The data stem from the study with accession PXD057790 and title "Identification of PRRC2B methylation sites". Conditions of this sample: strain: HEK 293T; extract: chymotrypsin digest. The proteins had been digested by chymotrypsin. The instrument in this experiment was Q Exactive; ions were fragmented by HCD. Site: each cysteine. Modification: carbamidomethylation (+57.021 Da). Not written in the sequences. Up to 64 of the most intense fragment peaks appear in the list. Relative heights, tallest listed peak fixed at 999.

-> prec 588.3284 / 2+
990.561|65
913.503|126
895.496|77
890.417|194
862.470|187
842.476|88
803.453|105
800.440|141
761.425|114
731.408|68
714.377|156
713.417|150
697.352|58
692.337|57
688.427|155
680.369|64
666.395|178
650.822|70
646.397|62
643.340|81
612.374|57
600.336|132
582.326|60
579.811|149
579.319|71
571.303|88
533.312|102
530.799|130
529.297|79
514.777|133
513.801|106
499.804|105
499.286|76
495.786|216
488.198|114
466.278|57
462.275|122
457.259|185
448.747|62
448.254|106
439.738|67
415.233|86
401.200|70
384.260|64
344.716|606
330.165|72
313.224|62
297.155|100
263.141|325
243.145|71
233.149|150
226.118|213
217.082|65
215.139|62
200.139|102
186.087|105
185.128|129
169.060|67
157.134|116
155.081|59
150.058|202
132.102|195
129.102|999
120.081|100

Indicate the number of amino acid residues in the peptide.
Number of residues: 11.

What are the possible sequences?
{"ANKTDLAKALM": 0.99}

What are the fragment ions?
y1: 150.058
b2-NH3: 169.060
b2: 186.087
y2: 263.141
b3-NH3: 297.155
internal LAK: 313.224
internal TDL: 330.165
internal LAKA: 384.260
internal TDLA: 401.200
b4: 415.233
b9-H2O(2+): 448.254
b9-NH3(2+): 448.747
b9(2+): 457.259
y4: 462.275
y9(2+): 495.786
b10(2+): 513.801
y5: 533.312
precursor-H2O(2+): 579.319
precursor-NH3(2+): 579.811
b6: 643.340
y6: 646.397
b7-NH3: 697.352
b7: 714.377
y7: 761.425
b8: 842.476
y8: 862.470
b9-H2O: 895.496
b9: 913.503
y9: 990.561

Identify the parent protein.
Leucine-rich PPR motif-containing protein, mitochondrial (LRPPRC, P42704), residues 417 to 427.